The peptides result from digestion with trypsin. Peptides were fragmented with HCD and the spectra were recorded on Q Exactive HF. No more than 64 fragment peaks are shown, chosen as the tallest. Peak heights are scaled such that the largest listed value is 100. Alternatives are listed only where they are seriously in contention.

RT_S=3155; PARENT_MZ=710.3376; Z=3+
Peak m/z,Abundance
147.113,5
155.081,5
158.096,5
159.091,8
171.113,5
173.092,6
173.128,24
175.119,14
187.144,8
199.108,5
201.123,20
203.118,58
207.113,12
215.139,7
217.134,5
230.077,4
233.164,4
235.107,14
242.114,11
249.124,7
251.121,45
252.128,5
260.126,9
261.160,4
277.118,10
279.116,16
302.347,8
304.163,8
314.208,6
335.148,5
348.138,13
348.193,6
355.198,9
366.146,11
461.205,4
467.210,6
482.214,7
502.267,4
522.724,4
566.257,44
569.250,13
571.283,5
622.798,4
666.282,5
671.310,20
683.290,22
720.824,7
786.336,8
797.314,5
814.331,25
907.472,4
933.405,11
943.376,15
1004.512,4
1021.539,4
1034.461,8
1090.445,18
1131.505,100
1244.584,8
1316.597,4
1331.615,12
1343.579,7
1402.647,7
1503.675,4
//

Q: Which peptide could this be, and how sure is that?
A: FMSFLTASLPTFDTHEER
Certainty: 99%

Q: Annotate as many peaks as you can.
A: int TA-H2O at 155.08, int PT-CO at 171.11, int TA at 173.09, int SL-CO at 173.13, y1+ at 175.12, int LT-CO at 187.14, int PT at 199.11, int SL at 201.12, int SF-CO at 207.11, int LT at 215.14, int FL-CO at 233.16, int SF at 235.11, int TAS-H2O at 242.11, int TF at 249.12, a2+ at 251.12, int TAS at 260.13, int FL at 261.16, b2+ at 279.12, y2+ at 304.16, b3-H2O+ at 348.14, int SFL at 348.19, b3+ at 366.15, int PTFD at 461.21, y7++ at 467.21, y9++ at 566.26, y10++ at 622.80, y5+ at 671.31, y6+ at 786.34, y7+ at 933.41, y8+ at 1034.46, y9+ at 1131.51, y10+ at 1244.58, y11+ at 1331.62, y12+ at 1402.65

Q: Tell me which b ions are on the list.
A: b2 and b3.